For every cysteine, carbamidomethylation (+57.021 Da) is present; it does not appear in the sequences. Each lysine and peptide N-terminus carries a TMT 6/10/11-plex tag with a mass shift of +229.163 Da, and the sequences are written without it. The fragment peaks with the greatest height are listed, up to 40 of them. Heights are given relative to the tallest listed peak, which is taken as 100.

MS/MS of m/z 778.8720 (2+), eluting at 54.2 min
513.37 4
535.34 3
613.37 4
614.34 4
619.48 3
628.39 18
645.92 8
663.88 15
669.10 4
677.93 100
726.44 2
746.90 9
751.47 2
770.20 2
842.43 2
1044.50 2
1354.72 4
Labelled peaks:
b3 513.37
b8++ 535.34
b4 614.34
b9-H2O++ 619.48
b9++ 628.39
b10++ 677.93
b5 751.47
y9 1044.50
b10 1354.72
Interpretation: APDTHGNM[+15.9949]WVPS
Confidence: 0.99
Calculated mass: 1555.7292 Da | Matched intensity: 76% | Bond coverage: 6 of 11 | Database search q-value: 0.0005 | Protein match: Tyrosyl-DNA phosphodiesterase 1 (TDP1, Q9NUW8) | Position in protein: 597-608 | Taxon: Homo sapiens | Residues whose order the peaks leave open: A1-D3, G6-M8, P11-S12

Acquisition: In terms of species, the sample is from Homo sapiens. The sample: run type: fraction series; strain: Jurkat; material: cells; health: T-cell acute lymphoblastic leukemia cell line; time: 4 hours; tmt channels: vehicle (DMSO) x3, ALV1 1 µM, ALV2 1 µM; fraction: 14. Peptides were generated by digestion with trypsin. Recorded with CID fragmentation (instrument: Orbitrap Fusion Lumos). MS2 resolution: low (0.5 m/z tolerance).